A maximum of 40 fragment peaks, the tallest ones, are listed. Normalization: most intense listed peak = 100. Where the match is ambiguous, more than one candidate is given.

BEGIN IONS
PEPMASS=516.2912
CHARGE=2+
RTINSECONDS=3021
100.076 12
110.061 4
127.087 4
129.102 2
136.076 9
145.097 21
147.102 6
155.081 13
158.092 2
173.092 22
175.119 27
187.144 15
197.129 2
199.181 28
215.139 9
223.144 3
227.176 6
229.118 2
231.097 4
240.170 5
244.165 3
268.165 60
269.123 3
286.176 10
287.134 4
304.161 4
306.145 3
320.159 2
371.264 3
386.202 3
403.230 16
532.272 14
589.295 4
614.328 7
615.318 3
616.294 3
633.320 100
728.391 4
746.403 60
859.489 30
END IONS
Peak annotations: 175.119 = y1; 304.161 = y2; 403.230 = y3; 532.272 = y4; 633.320 = y5; 746.403 = y6; 859.489 = y7; 173.092 = b2; 286.176 = b3; 158.092 = y1-NH3; 287.134 = y2-NH3; 386.202 = y3-NH3; 616.294 = y5-NH3; 728.391 = y6-H2O; 155.081 = b2-H2O; 268.165 = b3-H2O; 145.097 = a2; 187.144 = int(TL-CO); 197.129 = int(TL-H2O); 199.181 = int(LI-CO); 215.139 = int(TL); 227.176 = int(LI); 229.118 = int(EV); 231.097 = int(TE)
Possible identities:
  ATLITEVER (high, 99%)
Mods: none; Error: +1.9 ppm; Intensity explained: 86%; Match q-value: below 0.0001; Observed mass: 1030.568 Da

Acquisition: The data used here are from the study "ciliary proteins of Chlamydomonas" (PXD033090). The sample derives from Chlamydomonas reinhardtii. Experimental condition: strain: 21gr (CC-1690, mt+); genotype: wild type; material: cilia. The protein sample was treated with trypsin for digestion. Precursors were fragmented using HCD; instrument: Q Exactive HF.